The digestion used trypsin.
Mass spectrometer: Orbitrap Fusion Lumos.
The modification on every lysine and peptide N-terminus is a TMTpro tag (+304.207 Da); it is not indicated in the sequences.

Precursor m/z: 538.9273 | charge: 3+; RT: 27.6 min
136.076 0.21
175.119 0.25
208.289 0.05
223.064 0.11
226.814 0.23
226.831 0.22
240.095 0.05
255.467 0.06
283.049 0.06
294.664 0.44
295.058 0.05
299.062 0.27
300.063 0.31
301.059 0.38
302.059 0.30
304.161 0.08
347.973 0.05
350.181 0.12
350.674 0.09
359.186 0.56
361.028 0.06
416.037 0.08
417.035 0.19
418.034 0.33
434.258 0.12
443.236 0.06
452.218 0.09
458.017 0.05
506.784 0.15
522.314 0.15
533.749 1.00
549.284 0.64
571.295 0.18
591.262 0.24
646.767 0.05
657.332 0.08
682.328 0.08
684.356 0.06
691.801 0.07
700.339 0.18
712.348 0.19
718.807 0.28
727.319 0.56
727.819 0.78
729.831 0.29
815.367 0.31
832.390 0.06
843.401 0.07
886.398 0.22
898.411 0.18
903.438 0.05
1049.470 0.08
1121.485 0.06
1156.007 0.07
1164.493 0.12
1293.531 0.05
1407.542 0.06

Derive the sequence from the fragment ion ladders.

The precursor at m/z 538.9273, charge 3+, has a neutral mass of 1613.760 Da.

In the y series, reading runs from the C-terminus and begins at water plus a proton (19.018):
y1 175.119: +156.101 = R
y2 304.161: +129.042 = E
y? 832.390: +528.229 = a gap (residues unknown)
Between the last y ion and the whole peptide (MH+): 782.38 = a gap (residues unknown)

The b ions, taken from the N-terminus, build up from a proton (1.007):
b1 434.258: +433.251 = E with the terminal +304.21
b2 549.284: +115.026 = D
b3 712.348: +163.064 = Y
b? 898.411: +186.063 = a gap consistent with W, or A + D, or E + G

Given the precursor mass, the b ion at 712.348 and the y ion at 832.390 break bonds that are 71.04 apart: A
Given the precursor mass, the b ion at 898.411 and the y ion at 832.390 break bonds that are 115.03 apart: D
Given the precursor mass, the b ion at 898.411 and the y ion at 304.161 break bonds that are 413.20 apart: a gap (residues unknown)

These steps get as far as EDYAD<413.20>ER, leaving the gaps open.

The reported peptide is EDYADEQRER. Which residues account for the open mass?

- EQR: calculated 413.202, observed 413.20
Its calculated mass is 1613.761 Da, and the precursor gives 1613.760.

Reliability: high
Peak assignments: 136.076 is imm Y; 175.119 is y1; 294.664 is y4²⁺; 304.161 is y2; 350.181 is y5-H2O²⁺; 350.674 is y5-NH3²⁺; 359.186 is y5²⁺; 434.258 is b1; 443.236 is y3-NH3; 452.218 is y7²⁺; 533.749 is y8²⁺; 549.284 is b2; 571.295 is y4-NH3; 591.262 is y9²⁺; 684.356 is a3; 700.339 is y5-NH3; 712.348 is b3; 815.367 is y6-NH3; 832.390 is y6; 886.398 is y7-NH3; 898.411 is b5; 1049.470 is y8-NH3; 1164.493 is y9-NH3